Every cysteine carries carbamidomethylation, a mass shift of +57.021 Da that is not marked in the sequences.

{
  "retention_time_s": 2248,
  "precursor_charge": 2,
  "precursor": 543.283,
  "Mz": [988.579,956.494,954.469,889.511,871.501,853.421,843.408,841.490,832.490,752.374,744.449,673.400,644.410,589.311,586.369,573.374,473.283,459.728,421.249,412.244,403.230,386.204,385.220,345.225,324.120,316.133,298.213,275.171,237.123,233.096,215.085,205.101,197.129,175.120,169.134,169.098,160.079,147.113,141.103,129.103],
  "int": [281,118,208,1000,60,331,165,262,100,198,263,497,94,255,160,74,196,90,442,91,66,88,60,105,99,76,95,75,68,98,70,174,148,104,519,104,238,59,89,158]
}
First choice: EDPASIQGLR
ID confidence: 99%
Chemical formula: C45H76N14O17
Calculated monoisotopic mass: 1084.5513 Da
Backbone bonds with an ion: 6 of 9
Measured neutral mass: 1084.551 Da
Stretches of unproven order: E1-D2, P3-A4, G8-L9
Fragment matches: 175.120 = y(1) | 345.225 = y(3) | 473.283 = y(4) | 586.369 = y(5) | 673.400 = y(6) | 841.490 = y(8) | 421.249 = y(8)^2+ | 412.244 = y(8)-18^2+ | 324.120 = b(3)-18 | 386.204 = SIQG internal
Another precursor seems to contribute: MTTYWQQK, 2+, precursor 543.26. Ions: 147.113 = y(1) | 233.096 = b(2) | 275.171 = y(2) | 403.230 = y(3) | 589.311 = y(4) | 752.374 = y(5) | 853.421 = y(6) | 954.469 = y(7)

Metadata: Sample from Moorella thermoacetica ATCC 39073. Conditions of this sample: strain: ATCC 39073. The proteins had been digested by trypsin. Instrument: Orbitrap Fusion Lumos, HCD.